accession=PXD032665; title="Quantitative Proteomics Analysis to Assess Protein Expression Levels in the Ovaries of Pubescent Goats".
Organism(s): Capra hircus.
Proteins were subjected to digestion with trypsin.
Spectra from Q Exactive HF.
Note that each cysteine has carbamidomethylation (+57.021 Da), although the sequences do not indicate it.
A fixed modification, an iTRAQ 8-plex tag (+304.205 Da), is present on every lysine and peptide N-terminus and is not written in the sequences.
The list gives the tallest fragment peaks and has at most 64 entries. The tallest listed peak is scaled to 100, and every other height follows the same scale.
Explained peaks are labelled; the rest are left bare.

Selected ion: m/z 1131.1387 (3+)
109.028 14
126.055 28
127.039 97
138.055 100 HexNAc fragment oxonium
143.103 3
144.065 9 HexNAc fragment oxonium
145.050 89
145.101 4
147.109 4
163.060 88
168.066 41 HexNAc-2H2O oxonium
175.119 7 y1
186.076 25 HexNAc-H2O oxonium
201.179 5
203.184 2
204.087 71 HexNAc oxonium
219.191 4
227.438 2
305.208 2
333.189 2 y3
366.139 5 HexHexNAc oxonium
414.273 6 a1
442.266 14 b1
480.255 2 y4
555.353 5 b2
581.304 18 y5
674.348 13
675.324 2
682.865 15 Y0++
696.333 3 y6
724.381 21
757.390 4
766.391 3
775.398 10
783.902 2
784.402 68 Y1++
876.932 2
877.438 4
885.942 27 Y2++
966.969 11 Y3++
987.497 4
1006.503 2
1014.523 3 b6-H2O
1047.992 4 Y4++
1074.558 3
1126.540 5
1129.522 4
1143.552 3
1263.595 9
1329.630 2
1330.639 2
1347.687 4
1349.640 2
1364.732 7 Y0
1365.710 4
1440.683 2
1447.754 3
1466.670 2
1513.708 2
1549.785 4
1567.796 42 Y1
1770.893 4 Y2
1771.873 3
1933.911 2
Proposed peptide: HLN[Glycan:HexNAc2Hex10]DTFSAR
Confidence in the match: fairly confident
Alternative assignments: none found
Modified residues: an N-glycan of composition HexNAc2Hex10 on N3
Precursor error: -2.3 ppm
Intensity explained: 51%
Bond coverage: 7 of 8
Order taken from the database: S7-A8